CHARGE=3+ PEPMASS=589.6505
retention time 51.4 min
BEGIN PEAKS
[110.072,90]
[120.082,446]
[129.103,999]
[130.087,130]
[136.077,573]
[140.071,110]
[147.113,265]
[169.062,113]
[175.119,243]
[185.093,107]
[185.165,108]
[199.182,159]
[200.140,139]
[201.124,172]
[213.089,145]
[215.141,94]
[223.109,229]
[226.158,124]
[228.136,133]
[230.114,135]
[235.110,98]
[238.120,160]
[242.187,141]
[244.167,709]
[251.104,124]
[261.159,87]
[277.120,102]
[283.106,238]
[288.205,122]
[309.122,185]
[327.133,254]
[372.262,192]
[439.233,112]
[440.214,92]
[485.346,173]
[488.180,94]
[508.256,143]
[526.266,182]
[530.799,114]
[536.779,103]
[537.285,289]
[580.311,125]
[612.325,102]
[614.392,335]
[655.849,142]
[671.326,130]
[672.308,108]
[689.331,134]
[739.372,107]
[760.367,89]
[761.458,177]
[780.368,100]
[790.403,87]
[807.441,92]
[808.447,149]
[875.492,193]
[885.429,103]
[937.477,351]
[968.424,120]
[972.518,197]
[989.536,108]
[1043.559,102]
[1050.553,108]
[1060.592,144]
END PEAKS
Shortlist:
1. QTNLSYANNFEIKPK | 0.90
PTMs: none | Chemical formula: C79H123N21O25 | Calculated mass: 1765.8999 Da | Share of listed intensity explained: 65% | Measured neutral mass: 1765.930 Da | Stretches of unproven order: Q1-T2, N3-L4
Annotation: 120.08: imm(F), 129.10: y1-H2O, 130.09: y1-NH3, 136.08: imm(Y), 147.11: y1, 200.14: internal-NL-CO, 201.12: internal-LS, 213.09: b2-NH3, 223.11: internal-SY-CO, 226.16: y2-H2O, 228.14: internal-NL, 230.11: b2, 235.11: internal-YA, 242.19: internal-IK, 244.17: y2, 251.10: internal-SY, 277.12: internal-FE, 327.13: b3-NH3, 372.26: y3, 439.23: b4-H2O, 440.21: b4-NH3, 485.35: y4, 526.27: b5-H2O, 530.80: y9^2, 612.33: y10^2, 614.39: y5, 655.85: y11^2, 689.33: b6-H2O, 760.37: b7-H2O, 761.46: y6, 875.49: y7, 972.52: y8-NH3, 989.54: y8, 1043.56: y9-NH3, 1060.59: y9

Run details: The proteins were cleaved with trypsin. Spectra from Orbitrap Fusion Lumos, fragmentation method HCD.